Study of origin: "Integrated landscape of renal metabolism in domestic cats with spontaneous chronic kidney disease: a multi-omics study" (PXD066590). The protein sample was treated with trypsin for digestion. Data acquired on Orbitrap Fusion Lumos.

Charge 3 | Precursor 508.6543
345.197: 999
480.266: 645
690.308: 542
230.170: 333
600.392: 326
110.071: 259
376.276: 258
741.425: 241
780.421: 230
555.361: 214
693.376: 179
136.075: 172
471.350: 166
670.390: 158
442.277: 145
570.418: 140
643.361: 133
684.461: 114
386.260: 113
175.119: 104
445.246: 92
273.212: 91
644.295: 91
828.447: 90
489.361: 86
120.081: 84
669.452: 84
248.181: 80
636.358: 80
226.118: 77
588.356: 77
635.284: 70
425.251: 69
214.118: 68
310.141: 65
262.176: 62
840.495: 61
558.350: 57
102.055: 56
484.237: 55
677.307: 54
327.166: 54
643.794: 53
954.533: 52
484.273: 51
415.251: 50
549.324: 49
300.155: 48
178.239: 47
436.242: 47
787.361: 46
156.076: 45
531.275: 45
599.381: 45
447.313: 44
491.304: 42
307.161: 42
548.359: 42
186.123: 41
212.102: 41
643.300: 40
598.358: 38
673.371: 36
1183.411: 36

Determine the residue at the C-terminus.
That is arginine (R).

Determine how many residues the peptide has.
Length: 12 residues.

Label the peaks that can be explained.
175.119 -> y1 +R, 442.277 -> y4 +PGL, 555.361 -> y5 +L, 670.390 -> y6 +D, 741.425 -> y7 +A, 840.495 -> y8 +V, 954.533 -> y9 +N, 471.350 -> b2 +LK[TMT6plex], 570.418 -> b3 +V, 684.461 -> b4 +N, 425.251 -> y4-NH3, 230.170 -> intact tag

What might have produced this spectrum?
- LK[TMT6plex]VNVADLPGLR (99%)

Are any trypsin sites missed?
The number of missed sites is 1: after K2.

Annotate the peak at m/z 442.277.
The signal at m/z 442.277 corresponds to y4, namely the last 4 residues (PGLR), charge 1+.